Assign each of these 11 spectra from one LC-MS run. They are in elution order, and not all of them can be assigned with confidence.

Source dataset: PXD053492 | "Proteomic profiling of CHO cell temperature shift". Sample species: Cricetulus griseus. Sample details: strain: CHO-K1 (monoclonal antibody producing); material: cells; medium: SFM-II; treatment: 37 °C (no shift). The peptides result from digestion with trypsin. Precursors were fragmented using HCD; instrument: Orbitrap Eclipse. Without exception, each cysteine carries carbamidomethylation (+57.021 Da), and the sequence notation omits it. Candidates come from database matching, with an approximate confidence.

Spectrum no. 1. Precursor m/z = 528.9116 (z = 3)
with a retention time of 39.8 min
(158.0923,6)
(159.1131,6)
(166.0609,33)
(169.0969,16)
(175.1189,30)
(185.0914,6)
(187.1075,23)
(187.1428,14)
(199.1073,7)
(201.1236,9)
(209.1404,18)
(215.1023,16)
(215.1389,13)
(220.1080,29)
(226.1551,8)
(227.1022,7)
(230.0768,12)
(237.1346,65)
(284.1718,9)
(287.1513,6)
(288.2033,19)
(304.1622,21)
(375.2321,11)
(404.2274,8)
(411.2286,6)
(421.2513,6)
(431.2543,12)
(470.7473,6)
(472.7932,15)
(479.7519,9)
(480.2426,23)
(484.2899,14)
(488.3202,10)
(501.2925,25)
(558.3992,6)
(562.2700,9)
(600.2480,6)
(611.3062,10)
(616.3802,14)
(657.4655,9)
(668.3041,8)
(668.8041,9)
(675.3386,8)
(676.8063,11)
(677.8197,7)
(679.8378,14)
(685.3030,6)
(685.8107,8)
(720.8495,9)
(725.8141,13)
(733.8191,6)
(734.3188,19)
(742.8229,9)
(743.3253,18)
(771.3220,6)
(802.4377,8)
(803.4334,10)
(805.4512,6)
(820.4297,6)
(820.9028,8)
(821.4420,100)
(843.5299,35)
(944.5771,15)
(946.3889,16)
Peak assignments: 158.0923 y1-17, 175.1189 y1, 187.1075 a2, 215.1023 b2, 288.2033 y2, 375.2321 y3, 488.3202 y4, 562.2700 y9-18(2+), 616.3802 y5, 676.8063 y11-18(2+), 685.8107 y11(2+), 734.3188 y12-18(2+), 743.3253 y12(2+)
Candidate peptides:
1. VDNDENEH(+15.99)QLSLR	leaning

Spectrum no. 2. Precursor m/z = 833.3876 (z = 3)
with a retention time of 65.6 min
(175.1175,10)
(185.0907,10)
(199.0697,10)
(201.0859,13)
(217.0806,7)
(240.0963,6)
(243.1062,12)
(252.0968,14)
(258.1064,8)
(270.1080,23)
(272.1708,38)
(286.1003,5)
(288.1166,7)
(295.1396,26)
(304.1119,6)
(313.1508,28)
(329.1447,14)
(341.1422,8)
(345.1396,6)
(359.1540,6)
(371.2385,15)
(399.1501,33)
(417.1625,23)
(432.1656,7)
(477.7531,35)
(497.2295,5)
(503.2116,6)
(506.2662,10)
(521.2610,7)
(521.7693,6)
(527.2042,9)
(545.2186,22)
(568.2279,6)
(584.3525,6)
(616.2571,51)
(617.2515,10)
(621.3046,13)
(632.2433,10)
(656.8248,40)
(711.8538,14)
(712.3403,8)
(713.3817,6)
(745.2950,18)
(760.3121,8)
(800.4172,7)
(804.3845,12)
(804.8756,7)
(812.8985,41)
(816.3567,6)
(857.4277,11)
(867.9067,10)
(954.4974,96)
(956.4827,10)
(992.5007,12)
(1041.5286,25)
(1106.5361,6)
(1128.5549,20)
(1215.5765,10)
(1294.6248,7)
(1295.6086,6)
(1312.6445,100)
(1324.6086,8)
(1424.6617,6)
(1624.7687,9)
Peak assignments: 175.1175 y1, 185.0907 internal PS, 199.0697 internal SE-18, 201.0859 internal AE, 217.0806 internal SE, 240.0963 internal EQ-18, 258.1064 internal EQ, 272.1708 y2, 286.1003 internal SSE-18, 295.1396 internal QPS-18, 304.1119 internal SSE, 313.1508 internal QPS, 329.1447 internal EQA, 345.1396 internal SEQ, 359.1540 internal PSSS, 371.2385 y3, 477.7531 y9(2+), 497.2295 internal PSQPS, 521.2610 y10(2+), 584.3525 y5, 617.2515 b6, 656.8248 y13(2+), 711.8538 y14-18(2+), 712.3403 y14-17(2+), 713.3817 y6, 800.4172 y7, 804.3845 y16-17(2+), 812.8985 y16(2+), 867.9067 y17-18(2+), 954.4974 y9, 1041.5286 y10, 1128.5549 y11, 1215.5765 y12, 1294.6248 y13-18, 1295.6086 y13-17, 1312.6445 y13, 1624.7687 y16
Candidate peptides:
1. (+43.01)-ASSEQAEQPSQPSSSPGSENVVPR	tentative

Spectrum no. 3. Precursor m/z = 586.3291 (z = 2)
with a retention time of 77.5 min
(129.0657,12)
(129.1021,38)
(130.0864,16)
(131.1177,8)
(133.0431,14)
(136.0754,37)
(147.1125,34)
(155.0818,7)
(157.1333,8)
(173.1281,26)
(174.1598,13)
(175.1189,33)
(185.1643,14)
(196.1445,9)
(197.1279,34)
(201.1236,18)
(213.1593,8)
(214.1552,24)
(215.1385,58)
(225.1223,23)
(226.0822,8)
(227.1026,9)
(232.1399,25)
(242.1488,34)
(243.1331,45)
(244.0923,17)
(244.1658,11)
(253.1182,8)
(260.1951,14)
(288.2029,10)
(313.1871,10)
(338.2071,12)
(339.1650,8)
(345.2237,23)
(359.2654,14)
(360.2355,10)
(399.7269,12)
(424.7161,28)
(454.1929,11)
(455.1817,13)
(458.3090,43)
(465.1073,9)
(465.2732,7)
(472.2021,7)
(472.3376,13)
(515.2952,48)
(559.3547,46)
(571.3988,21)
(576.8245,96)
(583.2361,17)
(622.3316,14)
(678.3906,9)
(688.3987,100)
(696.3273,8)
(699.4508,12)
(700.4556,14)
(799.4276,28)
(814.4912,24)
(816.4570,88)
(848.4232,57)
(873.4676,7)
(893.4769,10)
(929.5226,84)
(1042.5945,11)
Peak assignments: 175.1189 y1, 214.1552 a2, 225.1223 b2-17, 232.1399 y2, 242.1488 b2, 339.1650 b3-18, 345.2237 y3, 454.1929 b4-18, 455.1817 b4-17, 458.3090 y4, 472.2021 b4, 571.3988 y5, 576.8245 prec-18(2+), 583.2361 b5-17, 696.3273 b6-17, 699.4508 y6, 700.4556 y6 13C, 814.4912 y7, 929.5226 y8, 1042.5945 y9
Candidate peptides:
1. QLDDQILIGR selected as M+1	confident

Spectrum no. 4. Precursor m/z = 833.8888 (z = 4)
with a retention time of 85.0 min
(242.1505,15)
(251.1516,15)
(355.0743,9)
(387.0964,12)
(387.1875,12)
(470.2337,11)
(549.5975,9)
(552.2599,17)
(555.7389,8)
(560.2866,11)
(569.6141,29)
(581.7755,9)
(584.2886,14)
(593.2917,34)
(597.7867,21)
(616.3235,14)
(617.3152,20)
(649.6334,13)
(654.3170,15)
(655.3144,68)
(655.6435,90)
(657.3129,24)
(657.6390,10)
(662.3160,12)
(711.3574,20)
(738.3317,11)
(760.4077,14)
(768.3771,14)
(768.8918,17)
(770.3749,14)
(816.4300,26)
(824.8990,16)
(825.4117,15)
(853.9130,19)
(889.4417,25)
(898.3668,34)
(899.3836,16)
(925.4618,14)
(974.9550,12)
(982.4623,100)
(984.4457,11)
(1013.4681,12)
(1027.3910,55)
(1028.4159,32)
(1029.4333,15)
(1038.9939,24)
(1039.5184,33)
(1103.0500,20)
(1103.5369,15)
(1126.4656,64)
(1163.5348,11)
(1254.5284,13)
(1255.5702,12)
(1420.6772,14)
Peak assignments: 242.1505 internal LQ, 251.1516 b2, 387.1875 y3-18, 552.2599 y4, 569.6141 b15(3+), 593.2917 b16(3+), 597.7867 b10(2+), 616.3235 b5, 654.3170 b11(2+), 655.3144 b18(3+), 655.6435 b18(3+) 13C, 738.3317 y6, 768.3771 b13(2+), 853.9130 b15(2+), 889.4417 b16(2+), 898.3668 y7, 982.4623 b18(2+), 1027.3910 y8, 1038.9939 b19(2+), 1103.0500 b20(2+), 1126.4656 y9, 1254.5284 y10
Candidate peptides:
1. HIDIHPENTHILDGNAADLQVECDAFEEK selected as M+2	confident

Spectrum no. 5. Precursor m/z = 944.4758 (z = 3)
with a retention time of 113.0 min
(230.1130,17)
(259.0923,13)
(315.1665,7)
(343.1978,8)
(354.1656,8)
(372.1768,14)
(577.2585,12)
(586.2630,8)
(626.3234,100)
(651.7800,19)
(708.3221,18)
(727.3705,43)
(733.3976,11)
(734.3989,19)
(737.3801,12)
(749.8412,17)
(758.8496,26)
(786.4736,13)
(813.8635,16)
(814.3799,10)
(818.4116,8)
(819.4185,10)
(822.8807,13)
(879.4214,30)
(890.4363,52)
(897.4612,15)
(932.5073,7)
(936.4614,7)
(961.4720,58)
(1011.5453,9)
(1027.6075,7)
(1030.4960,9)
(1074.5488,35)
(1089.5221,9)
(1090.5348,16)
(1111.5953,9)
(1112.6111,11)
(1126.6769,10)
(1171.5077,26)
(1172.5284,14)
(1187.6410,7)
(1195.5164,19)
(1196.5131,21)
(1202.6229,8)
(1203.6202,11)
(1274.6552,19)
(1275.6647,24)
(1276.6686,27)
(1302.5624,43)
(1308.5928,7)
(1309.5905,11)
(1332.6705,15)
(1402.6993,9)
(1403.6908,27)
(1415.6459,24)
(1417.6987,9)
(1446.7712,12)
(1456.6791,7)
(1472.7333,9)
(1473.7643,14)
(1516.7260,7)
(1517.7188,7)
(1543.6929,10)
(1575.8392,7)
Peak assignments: 230.1130 internal TQ, 343.1978 internal ITQ, 577.2585 b12-18(2+), 586.2630 b12(2+), 626.3234 y5, 651.7800 b13(2+), 708.3221 b14(2+), 727.3705 y6, 749.8412 b15-18(2+), 758.8496 b15(2+), 822.8807 b16(2+), 879.4214 b17(2+), 890.4363 y7, 961.4720 y8, 1074.5488 y9, 1187.6410 y10, 1302.5624 b13, 1415.6459 b14
Candidate peptides:
1. HGIGLSTSSDSEMITQLLAYTPPQER	fairly confident

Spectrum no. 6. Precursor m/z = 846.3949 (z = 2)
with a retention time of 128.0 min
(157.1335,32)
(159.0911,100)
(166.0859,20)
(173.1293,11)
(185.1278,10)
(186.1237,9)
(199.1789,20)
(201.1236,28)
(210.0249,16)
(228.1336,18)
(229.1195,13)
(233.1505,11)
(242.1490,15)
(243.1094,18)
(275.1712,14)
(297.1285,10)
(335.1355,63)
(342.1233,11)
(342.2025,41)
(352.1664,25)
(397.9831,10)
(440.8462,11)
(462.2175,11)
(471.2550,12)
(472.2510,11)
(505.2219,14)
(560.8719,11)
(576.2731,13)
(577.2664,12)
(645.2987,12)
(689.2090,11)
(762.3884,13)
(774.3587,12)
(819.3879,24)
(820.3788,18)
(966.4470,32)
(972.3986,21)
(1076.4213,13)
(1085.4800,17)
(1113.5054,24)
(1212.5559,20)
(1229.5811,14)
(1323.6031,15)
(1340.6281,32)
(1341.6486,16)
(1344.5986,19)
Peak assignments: 159.0911 immonium W, 166.0859 y1, 186.1237 b2, 352.1664 y2, 462.2175 y3-18, 576.2731 b5, 819.3879 b7-18, 966.4470 b8, 1113.5054 b9, 1212.5559 b10, 1323.6031 b11-17, 1340.6281 b11
Candidate peptides:
1. GKFQDNFEFVQWF	confident

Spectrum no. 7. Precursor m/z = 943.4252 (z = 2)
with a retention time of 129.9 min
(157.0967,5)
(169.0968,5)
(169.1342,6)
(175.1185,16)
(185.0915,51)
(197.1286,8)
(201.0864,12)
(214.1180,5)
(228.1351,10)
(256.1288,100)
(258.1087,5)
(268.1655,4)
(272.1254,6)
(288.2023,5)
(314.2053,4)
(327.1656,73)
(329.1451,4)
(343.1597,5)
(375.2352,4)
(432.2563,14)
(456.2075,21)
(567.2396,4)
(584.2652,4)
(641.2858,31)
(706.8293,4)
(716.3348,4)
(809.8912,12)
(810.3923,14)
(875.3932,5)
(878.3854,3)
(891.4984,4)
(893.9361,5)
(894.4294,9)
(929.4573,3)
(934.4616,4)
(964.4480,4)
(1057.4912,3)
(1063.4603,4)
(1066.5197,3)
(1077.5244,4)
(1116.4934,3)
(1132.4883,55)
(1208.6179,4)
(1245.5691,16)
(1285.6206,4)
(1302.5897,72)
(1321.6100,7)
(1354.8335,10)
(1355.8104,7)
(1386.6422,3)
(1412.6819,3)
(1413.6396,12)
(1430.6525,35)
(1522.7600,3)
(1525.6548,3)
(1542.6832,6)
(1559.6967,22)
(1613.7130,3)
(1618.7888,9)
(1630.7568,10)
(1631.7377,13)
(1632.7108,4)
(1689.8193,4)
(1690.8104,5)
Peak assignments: no ion series assigned
Candidate peptides: unknown

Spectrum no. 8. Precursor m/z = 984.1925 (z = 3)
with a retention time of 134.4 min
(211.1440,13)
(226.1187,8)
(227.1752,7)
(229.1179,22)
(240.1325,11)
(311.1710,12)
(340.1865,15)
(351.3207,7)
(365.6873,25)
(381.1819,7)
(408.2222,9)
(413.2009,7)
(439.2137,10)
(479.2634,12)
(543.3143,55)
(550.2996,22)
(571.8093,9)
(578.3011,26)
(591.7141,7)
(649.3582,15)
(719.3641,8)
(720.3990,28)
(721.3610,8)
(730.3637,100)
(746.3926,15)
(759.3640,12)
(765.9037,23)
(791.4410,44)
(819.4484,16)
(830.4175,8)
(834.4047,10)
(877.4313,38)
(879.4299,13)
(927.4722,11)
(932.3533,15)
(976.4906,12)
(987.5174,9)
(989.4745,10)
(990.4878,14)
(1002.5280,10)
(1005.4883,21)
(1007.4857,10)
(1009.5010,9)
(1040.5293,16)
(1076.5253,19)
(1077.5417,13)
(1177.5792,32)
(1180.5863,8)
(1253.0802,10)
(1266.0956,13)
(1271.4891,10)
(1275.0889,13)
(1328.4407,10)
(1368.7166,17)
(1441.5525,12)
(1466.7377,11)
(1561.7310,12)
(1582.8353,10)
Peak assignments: 229.1179 y2-17, 240.1325 b3, 311.1710 b4, 408.2222 b5, 479.2634 b6, 543.3143 y5, 550.2996 b7, 720.3990 b9, 791.4410 b10, 1002.5280 y9-17, 1368.7166 b17, 1582.8353 y16
Candidate peptides:
1. AAPAPAAAVAPPGPSAAPAPAAGVFTDIPISNI	fairly confident

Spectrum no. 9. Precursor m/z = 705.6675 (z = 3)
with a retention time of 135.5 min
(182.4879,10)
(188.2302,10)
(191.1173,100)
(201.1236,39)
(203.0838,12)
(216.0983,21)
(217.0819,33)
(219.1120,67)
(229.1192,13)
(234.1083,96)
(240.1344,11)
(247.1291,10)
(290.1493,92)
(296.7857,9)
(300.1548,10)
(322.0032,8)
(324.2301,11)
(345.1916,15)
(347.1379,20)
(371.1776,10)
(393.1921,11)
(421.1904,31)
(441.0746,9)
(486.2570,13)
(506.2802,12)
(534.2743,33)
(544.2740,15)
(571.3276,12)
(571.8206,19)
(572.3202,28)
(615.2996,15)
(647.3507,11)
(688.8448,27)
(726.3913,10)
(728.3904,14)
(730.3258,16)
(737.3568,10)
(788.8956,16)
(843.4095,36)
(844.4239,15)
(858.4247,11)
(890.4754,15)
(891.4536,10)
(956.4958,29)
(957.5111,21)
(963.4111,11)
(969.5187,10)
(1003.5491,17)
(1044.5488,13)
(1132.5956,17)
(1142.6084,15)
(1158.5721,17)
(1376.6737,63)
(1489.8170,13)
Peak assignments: 191.1173 a2, 201.1236 internal IS, 203.0838 internal AM, 216.0983 y2-18, 217.0819 y2-17, 219.1120 b2, 229.1192 internal ID, 234.1083 y2, 290.1493 b3, 347.1379 y3-18, 393.1921 a4, 421.1904 b4, 486.2570 internal DKLE, 506.2802 a5, 534.2743 b5, 647.3507 b6, 688.8448 b12(2+), 788.8956 b14(2+), 890.4754 b8, 1003.5491 b9, 1132.5956 b10, 1376.6737 b12
Candidate peptides:
1. AFAMIIDKLEEDISSSMTN	confident

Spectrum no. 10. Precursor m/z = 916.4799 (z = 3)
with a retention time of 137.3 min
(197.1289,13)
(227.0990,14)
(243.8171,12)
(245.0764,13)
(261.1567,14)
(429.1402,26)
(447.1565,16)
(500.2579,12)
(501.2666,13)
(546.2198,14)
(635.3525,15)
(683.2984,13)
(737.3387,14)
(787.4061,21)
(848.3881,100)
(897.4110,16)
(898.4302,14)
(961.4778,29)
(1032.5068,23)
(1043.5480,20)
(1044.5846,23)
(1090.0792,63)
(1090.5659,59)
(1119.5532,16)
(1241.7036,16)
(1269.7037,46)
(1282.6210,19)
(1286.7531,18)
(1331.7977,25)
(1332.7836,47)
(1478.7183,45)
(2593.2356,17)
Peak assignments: 197.1289 internal VP, 787.4061 y14-18(2+), 848.3881 y7, 961.4778 y8, 1032.5068 y9, 1043.5480 b10, 1090.0792 y19(2+), 1119.5532 y10, 1269.7037 b12, 1282.6210 y11, 1478.7183 y13
Candidate peptides:
1. SLGPDVPELIILPVYSALPSEMQTR plus a sodium ion in place of a proton (+21.982 Da), site not determined	tentative

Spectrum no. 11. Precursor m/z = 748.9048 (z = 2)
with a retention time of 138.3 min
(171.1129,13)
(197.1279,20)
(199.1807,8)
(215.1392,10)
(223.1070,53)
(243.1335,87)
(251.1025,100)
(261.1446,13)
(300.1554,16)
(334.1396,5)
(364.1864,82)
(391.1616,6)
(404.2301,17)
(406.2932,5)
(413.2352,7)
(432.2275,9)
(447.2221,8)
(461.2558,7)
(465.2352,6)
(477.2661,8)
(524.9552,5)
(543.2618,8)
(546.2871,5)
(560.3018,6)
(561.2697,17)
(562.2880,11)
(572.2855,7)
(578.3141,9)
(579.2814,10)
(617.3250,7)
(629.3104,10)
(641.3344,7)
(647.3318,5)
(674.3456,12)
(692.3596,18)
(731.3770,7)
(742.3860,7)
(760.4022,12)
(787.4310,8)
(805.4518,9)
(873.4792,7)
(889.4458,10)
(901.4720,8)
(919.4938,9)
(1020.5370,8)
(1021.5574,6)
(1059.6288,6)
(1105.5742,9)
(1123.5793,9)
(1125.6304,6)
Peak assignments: 171.1129 internal GL, 197.1279 internal IT-18, 215.1392 internal IT, 223.1070 a2, 243.1335 y2-18, 251.1025 b2, 261.1446 y2, 300.1554 internal GLE, 364.1864 b3, 413.2352 y4-18, 447.2221 internal FGLE, 477.2661 b4, 560.3018 b5-18, 578.3141 b5, 617.3250 b6-18, 674.3456 b7-18, 692.3596 b7, 787.4310 b8-18, 805.4518 b8, 901.4720 b10-18, 919.4938 b10, 1020.5370 y11, 1105.5742 b12-18, 1123.5793 b12
Candidate peptides:
1. SYIITGGLGGFGLEL	confident